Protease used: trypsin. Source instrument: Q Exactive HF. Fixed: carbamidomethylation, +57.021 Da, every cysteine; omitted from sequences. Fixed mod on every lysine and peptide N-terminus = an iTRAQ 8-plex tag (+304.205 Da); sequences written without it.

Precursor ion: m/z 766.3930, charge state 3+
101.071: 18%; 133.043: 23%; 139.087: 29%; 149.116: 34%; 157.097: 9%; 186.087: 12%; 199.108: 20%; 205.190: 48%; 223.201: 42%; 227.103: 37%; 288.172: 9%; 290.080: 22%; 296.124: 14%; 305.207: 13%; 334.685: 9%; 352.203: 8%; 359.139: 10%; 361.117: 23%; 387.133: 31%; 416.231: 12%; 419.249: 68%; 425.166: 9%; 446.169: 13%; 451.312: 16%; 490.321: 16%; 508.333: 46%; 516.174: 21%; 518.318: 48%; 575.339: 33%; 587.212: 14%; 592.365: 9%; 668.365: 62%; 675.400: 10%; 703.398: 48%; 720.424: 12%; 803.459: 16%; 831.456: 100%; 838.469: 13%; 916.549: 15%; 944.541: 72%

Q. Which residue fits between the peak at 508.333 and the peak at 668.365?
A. The observed gap, 160.032, agrees with the residue mass of cysteine (C) with carbamidomethylation, 160.031.

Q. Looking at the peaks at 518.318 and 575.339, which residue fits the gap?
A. The separation is 57.021, consistent with glycine (G) at residue mass 57.021.

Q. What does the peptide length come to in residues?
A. The peptide is 15 residues long.

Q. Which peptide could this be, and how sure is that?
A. NVGQQLPECEAVCGK
Estimated confidence: very high

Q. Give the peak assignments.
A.
* 451.312 = y1
* 508.333 = y2
* 668.365 = y3
* 334.685 = y3(2+)
* 838.469 = y5
* 419.249 = b1
* 518.318 = b2
* 575.339 = b3
* 703.398 = b4
* 831.456 = b5
* 944.541 = b6
* 490.321 = a2
* 675.400 = a4
* 803.459 = a5
* 157.097 = internal VG
* 516.174 = internal PECE
* 101.071 = imm Q
* 133.043 = imm C(cam)
* 305.207 = cleaved tag